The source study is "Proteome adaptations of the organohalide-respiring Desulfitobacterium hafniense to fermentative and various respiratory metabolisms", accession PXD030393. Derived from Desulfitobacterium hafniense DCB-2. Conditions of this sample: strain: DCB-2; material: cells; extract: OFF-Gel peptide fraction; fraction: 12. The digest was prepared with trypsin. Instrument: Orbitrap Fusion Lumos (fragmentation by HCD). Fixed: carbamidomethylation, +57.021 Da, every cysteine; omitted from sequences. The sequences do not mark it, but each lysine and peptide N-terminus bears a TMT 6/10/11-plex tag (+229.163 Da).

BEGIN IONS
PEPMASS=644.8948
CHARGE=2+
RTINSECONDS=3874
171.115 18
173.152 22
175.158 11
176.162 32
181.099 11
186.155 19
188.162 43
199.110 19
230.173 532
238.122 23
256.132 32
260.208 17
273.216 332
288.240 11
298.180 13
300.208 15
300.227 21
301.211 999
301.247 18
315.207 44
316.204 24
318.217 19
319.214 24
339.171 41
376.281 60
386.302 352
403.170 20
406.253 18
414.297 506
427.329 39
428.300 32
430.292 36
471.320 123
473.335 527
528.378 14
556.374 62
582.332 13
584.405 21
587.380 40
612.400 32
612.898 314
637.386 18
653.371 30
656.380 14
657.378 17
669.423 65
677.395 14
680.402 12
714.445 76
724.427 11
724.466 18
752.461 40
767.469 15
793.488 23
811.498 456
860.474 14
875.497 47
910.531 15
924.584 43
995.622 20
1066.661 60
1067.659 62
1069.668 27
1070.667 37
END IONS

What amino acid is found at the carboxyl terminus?
K, that is, lysine.

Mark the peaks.
y1 at 376.281, y2 at 473.335, y4 at 677.395, y6 at 875.497, b1 at 301.211, b2 at 414.297, b4 at 612.400, b5 at 669.423, y3-CH4SO at 556.374, y5-CH4SO at 714.445, y6-CH4SO at 811.498, y7-CH4SO at 924.584, b6-CH4SO at 752.461, a1 at 273.216, a2 at 386.302, a4 at 584.405, p-CH4SO++ at 612.898, internal PT-CO at 171.115, internal PT-H2O at 181.099, internal PT at 199.110, internal PTG-H2O at 238.122, internal PTG at 256.132, internal PTGM(ox) at 403.170, intact tag at 230.173

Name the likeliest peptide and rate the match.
{"AIPTGM(ox)PK": "99%"}

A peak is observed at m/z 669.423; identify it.
m/z 669.423 is assigned as b5, that is, the first 5 residues (AIPTG), charge 1+.

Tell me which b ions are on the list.
b1, b2, b4 and b5.